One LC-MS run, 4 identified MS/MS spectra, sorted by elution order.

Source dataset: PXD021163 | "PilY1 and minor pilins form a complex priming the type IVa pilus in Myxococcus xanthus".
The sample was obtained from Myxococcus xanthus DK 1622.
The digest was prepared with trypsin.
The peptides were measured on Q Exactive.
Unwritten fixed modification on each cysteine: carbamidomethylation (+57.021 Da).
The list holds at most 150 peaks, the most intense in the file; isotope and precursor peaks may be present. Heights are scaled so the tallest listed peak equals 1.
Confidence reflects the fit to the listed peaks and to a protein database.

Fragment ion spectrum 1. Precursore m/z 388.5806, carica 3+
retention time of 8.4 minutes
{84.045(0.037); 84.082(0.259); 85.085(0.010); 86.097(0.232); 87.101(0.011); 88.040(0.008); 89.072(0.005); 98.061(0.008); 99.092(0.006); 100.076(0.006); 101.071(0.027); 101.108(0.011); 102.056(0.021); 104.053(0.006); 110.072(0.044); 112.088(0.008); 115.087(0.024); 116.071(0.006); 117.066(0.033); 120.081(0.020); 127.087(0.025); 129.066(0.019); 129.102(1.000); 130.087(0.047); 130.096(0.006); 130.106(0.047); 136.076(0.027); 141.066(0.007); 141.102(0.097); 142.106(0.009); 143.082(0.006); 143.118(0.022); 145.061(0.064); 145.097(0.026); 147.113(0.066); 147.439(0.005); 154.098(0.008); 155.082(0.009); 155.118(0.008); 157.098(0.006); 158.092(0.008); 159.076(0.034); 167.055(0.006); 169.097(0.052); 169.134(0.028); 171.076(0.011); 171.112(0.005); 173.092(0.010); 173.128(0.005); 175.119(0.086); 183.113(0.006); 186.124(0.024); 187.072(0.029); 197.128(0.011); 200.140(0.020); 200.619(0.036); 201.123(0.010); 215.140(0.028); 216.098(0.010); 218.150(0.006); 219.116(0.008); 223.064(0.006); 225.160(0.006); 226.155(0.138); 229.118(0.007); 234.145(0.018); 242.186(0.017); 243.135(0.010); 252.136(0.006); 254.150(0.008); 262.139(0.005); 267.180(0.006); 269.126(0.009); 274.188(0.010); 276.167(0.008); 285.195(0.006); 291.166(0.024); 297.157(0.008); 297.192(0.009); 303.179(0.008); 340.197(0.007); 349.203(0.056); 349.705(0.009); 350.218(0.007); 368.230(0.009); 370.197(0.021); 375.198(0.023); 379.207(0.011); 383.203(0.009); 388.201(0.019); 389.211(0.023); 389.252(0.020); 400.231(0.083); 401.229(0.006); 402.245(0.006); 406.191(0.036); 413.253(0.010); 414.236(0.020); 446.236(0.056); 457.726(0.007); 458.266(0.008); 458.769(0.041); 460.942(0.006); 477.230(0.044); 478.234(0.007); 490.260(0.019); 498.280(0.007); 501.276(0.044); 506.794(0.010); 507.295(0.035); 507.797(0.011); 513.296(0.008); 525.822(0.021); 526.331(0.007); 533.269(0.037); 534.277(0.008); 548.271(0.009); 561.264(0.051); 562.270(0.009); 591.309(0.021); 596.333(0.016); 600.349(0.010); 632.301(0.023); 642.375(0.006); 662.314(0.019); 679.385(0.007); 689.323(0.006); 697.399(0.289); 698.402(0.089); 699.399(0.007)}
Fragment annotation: {"175.119": "y1 +R", "303.179": "y2 +Q", "400.231": "y3 +P", "200.619": "y3^2", "501.276": "y4 +T", "600.349": "y5 +V", "697.399": "y6 +P", "349.203": "y6^2", "413.253": "y7^2 +K", "525.822": "y9^2 +KP", "242.186": "b2 +IK", "158.092": "y1-17", "383.203": "y3-17", "679.385": "y6-18", "340.197": "y6-18^2", "225.160": "b2-17", "84.045": "imm(Q-17)", "84.082": "imm(K-17)", "86.097": "imm(L/I)", "101.071": "imm(Q)", "101.108": "imm(K)", "112.088": "imm(R-17)", "85.085": "imm(K-17) 13C", "87.101": "imm(L/I) 13C", "201.123": "y3^2 13C", "349.705": "y6^2 13C", "698.402": "y6 13C", "699.399": "y6 13C2"}
Top candidate: IKPKPVTPQR (near certain)
Elemental formula: C53H94N16O13 | Theoretical neutral mass: 1162.7186 Da | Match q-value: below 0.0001 | Source protein: Non-ribosomal peptide synthase (MXAN_4601, Q1D3K4) | Species: Myxococcus xanthus
Another precursor seems to contribute: GKVEVTAADGSK (3+), giving y1 147.113, b2 186.124, y2 234.145, b3 285.195, y3 291.166, y4 406.191, b4 414.236, y5 477.230, y6 548.271

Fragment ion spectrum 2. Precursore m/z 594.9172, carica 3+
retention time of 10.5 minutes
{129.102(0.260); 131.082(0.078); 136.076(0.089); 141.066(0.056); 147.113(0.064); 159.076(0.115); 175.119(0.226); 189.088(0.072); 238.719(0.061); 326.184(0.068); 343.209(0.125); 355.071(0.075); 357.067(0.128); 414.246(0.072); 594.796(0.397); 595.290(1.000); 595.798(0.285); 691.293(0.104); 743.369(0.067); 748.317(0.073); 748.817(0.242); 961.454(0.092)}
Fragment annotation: {"175.119": "y1 +R", "343.209": "y3 +PA", "414.246": "y4 +A", "743.369": "y7 +EEA", "691.293": "y12^2", "748.317": "y14^2 +GG", "159.076": "b2 +AS", "326.184": "y3-17", "141.066": "b2-18", "131.082": "a2"}
Top candidate: ASEGGPDCHEEEAAPAR (very likely)
Elemental formula: C70H107N23O30S | Theoretical neutral mass: 1781.7275 Da | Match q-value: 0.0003 | Source protein: Uncharacterized protein (MXAN_1608, Q1DBW3) | Species: Myxococcus xanthus

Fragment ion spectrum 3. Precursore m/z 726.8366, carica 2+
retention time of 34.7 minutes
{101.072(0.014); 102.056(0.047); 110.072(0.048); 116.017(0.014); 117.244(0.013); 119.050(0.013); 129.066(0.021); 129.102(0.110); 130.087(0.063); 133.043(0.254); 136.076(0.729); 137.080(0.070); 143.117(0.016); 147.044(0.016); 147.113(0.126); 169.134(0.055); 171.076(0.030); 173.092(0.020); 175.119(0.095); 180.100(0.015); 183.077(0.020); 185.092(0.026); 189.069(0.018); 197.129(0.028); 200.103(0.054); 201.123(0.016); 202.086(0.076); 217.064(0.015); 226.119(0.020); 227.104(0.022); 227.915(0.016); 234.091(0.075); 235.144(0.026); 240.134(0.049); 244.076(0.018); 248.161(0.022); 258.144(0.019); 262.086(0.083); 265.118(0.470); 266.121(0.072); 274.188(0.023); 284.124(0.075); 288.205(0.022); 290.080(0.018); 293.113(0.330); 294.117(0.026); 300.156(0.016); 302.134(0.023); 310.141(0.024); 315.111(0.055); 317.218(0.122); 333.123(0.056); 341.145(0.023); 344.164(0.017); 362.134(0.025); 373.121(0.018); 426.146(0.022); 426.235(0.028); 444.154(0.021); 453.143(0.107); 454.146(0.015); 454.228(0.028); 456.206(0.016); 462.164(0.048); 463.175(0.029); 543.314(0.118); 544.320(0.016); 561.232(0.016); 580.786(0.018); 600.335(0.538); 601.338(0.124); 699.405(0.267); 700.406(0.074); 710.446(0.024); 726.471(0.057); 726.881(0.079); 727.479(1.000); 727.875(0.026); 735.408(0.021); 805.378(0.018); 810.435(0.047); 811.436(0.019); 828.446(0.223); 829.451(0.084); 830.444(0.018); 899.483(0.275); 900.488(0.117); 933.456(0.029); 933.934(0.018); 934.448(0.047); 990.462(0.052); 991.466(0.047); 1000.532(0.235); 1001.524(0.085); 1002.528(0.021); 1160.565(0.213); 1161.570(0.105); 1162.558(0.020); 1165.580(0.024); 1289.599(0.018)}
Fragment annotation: {"147.113": "y1 +K", "317.218": "y3 +GI", "543.314": "y5 +PE", "600.335": "y6 +G", "699.405": "y7 +V", "828.446": "y8 +E", "899.483": "y9 +A", "1000.532": "y10 +T", "1160.565": "y11 +C", "580.786": "y11^2", "1289.599": "y12 +E", "293.113": "b2 +YE", "453.143": "b3 +C", "129.102": "y1-18", "130.087": "y1-17", "810.435": "y8-18", "265.118": "a2", "173.092": "TA internal", "227.104": "PE internal", "234.091": "CT-28 internal", "244.076": "CT-18 internal", "262.086": "CT internal", "284.124": "GPE internal", "290.080": "EC internal", "300.156": "AEV internal", "302.134": "TAE internal", "315.111": "CTA-18 internal", "333.123": "CTA internal", "341.145": "GPEG internal", "462.164": "ECTA internal", "102.056": "imm(E)", "133.043": "imm(C(cam))", "136.076": "imm(Y)", "137.080": "imm(Y) 13C", "266.121": "a2 13C", "294.117": "b2 13C", "454.146": "b3 13C", "544.320": "y5 13C", "601.338": "y6 13C", "700.406": "y7 13C", "811.436": "y8-18 13C", "829.451": "y8 13C", "900.488": "y9 13C", "1161.570": "y11 13C"}
Top candidate: YECTAEVGPEGIK (near certain)
Elemental formula: C62H97N15O23S | Theoretical neutral mass: 1451.6602 Da | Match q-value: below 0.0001 | Source protein: DUF2914 domain-containing protein (MXAN_0703, Q1DEF2) | Species: Myxococcus xanthus

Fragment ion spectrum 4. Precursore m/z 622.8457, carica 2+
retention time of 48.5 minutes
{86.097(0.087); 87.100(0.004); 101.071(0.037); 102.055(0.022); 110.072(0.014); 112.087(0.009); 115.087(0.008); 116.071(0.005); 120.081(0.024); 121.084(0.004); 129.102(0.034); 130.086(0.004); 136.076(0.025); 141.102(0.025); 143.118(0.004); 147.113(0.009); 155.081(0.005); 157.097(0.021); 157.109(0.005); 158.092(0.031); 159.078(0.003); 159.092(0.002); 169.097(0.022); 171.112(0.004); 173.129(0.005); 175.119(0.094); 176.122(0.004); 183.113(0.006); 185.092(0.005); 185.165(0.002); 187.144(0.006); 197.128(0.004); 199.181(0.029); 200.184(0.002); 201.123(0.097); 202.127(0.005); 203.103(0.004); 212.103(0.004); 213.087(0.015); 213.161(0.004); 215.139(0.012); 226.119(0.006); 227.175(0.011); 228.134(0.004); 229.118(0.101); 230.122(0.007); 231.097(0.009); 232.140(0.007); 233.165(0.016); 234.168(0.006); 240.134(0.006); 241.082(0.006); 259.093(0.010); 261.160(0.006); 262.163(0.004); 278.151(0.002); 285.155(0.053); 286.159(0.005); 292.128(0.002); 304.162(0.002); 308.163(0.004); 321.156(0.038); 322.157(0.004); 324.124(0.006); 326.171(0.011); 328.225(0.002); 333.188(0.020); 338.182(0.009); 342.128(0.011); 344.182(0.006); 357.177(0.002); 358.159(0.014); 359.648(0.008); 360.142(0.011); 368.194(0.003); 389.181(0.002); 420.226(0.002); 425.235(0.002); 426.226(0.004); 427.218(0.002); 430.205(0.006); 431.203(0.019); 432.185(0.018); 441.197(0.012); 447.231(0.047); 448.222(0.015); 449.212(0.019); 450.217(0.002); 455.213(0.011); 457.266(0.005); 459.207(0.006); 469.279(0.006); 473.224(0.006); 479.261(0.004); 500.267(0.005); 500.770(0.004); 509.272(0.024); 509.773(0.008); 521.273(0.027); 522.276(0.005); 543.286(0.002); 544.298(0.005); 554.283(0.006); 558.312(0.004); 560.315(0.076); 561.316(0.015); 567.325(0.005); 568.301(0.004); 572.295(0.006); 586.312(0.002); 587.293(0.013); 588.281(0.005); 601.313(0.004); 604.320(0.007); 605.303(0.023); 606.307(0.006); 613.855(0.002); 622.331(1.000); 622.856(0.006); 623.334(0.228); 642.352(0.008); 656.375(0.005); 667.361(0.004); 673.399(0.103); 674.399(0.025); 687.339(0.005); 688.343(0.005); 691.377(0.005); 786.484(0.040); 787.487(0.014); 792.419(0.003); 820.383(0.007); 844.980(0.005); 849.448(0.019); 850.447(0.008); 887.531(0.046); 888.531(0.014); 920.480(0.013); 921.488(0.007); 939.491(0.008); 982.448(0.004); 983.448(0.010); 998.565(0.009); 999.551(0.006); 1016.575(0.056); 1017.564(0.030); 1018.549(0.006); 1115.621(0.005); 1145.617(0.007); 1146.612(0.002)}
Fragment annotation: {"175.119": "y1 +R", "232.140": "y2 +G", "333.188": "y3 +T", "447.231": "y4 +N", "560.315": "y5 +I", "673.399": "y6 +L", "786.484": "y7 +L", "887.531": "y8 +T", "1016.575": "y9 +E", "1145.617": "y10 +E", "229.118": "b2 +VE", "358.159": "b3 +E", "459.207": "b4 +T", "572.295": "b5 +L", "157.109": "y1-18", "158.092": "y1-17", "430.205": "y4-17", "543.286": "y5-17", "656.375": "y6-17", "998.565": "y9-18", "999.551": "y9-17", "441.197": "b4-18", "554.283": "b5-18", "667.361": "b6-18", "201.123": "a2", "544.298": "a5", "159.078": "TG internal", "187.144": "TL-28 internal", "197.128": "TL-18 internal", "199.181": "LL-28 internal", "203.103": "ET-28 internal", "213.087": "ET-18 internal", "215.139": "TL internal", "227.175": "LL internal", "228.134": "IN internal", "231.097": "ET internal", "241.082": "EE-18 internal", "259.093": "EE internal", "326.171": "ETL-18 internal", "328.225": "TLL internal", "342.128": "EET-18 internal", "344.182": "ETL internal", "360.142": "EET internal", "457.266": "ETLL internal", "473.224": "EETL internal", "86.097": "imm(L/I)", "102.055": "imm(E)", "112.087": "imm(R-17)", "87.100": "imm(L/I) 13C", "176.122": "y1 13C", "200.184": "LL-28 internal 13C", "202.127": "a2 13C", "230.122": "b2 13C", "561.316": "y5 13C", "674.399": "y6 13C", "787.487": "y7 13C", "888.531": "y8 13C", "1146.612": "y10 13C"}
Top candidate: VEETLLINTGR (near certain)
Elemental formula: C53H93N15O19 | Theoretical neutral mass: 1243.6772 Da | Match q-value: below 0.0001 | Source protein: Beta-hydroxylase, aspartyl/asparaginyl family (MXAN_4419, Q1D433) | Species: Myxococcus xanthus